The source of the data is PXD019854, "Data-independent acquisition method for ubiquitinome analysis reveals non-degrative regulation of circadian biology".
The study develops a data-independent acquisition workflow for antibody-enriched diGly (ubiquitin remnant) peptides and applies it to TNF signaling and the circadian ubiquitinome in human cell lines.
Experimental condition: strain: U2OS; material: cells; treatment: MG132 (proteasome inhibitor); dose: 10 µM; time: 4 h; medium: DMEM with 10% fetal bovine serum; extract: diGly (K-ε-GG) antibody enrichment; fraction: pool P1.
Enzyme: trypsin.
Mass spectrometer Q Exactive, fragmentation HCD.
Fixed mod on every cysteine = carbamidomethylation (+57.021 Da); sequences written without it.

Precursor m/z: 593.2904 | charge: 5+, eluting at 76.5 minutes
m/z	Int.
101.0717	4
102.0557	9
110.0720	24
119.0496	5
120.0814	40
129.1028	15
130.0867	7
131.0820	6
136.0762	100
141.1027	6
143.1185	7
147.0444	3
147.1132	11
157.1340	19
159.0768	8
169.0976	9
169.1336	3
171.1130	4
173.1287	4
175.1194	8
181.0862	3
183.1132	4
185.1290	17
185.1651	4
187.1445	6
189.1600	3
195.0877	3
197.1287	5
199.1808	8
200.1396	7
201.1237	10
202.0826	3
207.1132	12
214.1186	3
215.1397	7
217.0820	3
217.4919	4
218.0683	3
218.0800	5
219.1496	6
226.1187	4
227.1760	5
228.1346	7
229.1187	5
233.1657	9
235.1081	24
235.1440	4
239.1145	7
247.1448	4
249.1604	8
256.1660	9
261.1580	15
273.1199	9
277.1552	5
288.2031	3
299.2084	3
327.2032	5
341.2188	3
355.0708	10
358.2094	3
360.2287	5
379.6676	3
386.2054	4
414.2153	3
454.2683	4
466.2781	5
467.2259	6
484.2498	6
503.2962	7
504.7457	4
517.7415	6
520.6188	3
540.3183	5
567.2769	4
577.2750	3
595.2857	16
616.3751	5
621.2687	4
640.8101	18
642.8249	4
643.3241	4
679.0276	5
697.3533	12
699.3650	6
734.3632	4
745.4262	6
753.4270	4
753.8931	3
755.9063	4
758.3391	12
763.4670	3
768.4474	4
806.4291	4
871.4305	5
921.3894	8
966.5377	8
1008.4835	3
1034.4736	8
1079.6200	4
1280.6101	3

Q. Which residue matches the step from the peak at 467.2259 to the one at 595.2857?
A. That is a gap of 128.0598, so it matches glutamine (Q) (residue mass 128.0586).

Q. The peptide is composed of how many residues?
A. The peptide is 25 residues long.

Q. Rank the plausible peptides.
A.
1. HTLDQYVESDYTLLYLHHGLTSDNK - almost certain, 99%

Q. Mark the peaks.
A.
147.1132 → y1
261.1580 → y2
131.0820 → y2++
734.3632 → y7
871.4305 → y8
1008.4835 → y9
504.7457 → y9++
642.8249 → y11++
699.3650 → y12++
755.9063 → y13++
806.4291 → y14++
239.1145 → b2
467.2259 → b4
595.2857 → b5
129.1028 → y1-H2O
130.0867 → y1-NH3
577.2750 → b5-H2O
414.2153 → internal-YLH
101.0717 → immonium Q
102.0557 → immonium E
110.0720 → immonium H
136.0762 → immonium Y
643.3241 → y11++ iso1

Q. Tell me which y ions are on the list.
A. y1, y2, y7, y8, y9, y11, y12, y13 and y14.